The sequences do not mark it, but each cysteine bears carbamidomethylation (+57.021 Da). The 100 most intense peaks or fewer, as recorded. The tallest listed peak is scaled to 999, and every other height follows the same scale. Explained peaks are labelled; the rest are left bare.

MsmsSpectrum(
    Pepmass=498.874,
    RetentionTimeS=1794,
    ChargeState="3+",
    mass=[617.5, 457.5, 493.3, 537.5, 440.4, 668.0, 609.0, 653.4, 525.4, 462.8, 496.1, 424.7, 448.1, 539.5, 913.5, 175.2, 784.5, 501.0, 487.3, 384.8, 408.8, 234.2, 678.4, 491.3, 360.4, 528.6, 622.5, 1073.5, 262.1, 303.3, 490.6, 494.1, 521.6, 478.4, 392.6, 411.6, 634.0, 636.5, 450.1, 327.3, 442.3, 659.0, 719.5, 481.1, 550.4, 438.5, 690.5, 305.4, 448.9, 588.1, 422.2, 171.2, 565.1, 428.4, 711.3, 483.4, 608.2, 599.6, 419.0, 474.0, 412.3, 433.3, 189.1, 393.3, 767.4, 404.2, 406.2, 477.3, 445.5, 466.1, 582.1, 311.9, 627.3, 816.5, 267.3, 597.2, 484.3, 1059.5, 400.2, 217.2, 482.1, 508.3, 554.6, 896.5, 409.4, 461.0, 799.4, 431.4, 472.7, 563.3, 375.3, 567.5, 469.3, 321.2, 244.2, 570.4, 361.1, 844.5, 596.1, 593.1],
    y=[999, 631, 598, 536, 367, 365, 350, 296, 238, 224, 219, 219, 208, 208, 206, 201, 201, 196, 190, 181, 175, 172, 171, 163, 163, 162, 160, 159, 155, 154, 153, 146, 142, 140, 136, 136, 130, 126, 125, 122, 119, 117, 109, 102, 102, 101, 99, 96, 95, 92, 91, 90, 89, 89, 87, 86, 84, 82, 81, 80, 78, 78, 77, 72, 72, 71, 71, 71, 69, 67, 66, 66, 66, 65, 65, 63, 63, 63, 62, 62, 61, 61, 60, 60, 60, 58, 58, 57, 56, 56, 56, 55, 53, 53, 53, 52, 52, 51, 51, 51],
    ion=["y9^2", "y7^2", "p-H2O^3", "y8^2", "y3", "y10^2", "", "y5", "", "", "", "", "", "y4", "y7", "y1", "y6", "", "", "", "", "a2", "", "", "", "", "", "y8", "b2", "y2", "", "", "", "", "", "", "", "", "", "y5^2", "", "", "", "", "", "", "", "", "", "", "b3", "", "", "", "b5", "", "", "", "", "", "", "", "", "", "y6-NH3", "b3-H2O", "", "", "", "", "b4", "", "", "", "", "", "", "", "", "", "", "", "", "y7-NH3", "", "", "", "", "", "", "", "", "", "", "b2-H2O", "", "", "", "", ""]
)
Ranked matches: {"CTCCEMNVHKR": 0.99}
PTMs: only the fixed ones | Share of listed intensity explained: 42% | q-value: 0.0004 | From protein: Protein kinase C (PRKCG, A0A6J0TJ28) | Protein positions: 130-140 | Taxon: Pogona vitticeps | Precursor neutral mass: 1493.600 Da | Stretches of unproven order: none

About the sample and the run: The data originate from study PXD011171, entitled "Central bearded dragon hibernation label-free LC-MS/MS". This one is from Pogona vitticeps. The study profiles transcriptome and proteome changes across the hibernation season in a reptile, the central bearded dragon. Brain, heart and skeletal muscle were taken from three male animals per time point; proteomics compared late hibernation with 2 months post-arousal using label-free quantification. Protein digestion was performed with trypsin. The mass spectrometer was Orbitrap Fusion Lumos. Fragment m/z values are accurate only to about 0.5.